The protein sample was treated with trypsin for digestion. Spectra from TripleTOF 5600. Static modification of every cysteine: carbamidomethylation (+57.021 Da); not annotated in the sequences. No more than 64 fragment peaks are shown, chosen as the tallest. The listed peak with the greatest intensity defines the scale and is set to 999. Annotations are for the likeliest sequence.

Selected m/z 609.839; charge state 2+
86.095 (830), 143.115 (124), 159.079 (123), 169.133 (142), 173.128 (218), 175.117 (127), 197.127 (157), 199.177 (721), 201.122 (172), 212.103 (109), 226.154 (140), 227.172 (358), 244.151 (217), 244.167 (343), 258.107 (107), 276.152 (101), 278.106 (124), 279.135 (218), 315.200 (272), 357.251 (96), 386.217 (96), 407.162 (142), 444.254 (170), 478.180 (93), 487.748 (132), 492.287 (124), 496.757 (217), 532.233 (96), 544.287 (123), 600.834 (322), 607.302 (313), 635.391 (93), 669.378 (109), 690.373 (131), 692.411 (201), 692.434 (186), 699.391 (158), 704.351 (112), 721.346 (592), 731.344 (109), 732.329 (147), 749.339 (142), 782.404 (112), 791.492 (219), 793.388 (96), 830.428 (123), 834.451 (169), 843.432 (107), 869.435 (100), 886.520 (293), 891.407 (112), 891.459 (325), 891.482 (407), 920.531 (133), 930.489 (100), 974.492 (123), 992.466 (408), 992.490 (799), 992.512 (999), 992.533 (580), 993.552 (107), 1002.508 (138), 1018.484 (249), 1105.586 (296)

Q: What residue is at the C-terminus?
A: K = lysine.

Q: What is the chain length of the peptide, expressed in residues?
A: 11 residues long.

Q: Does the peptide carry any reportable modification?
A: No modifications to list.

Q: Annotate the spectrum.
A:
ion	m/z
y2	244.167
y3	315.200
y4	444.254
y5	607.302
y6	721.346
y7	834.451
y8	891.459
y9	992.512
y9(2+)	496.757
y10	1105.586
b2	227.172
y2-18	226.154
y9-18	974.492
y9-18(2+)	487.748
y10-18(2+)	544.287
a2	199.177
precursor-18(2+)	600.834
Imm-L/I	86.095

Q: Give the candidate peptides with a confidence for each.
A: ILTGLNYEAPK
Assignment confidence: almost certain, 99%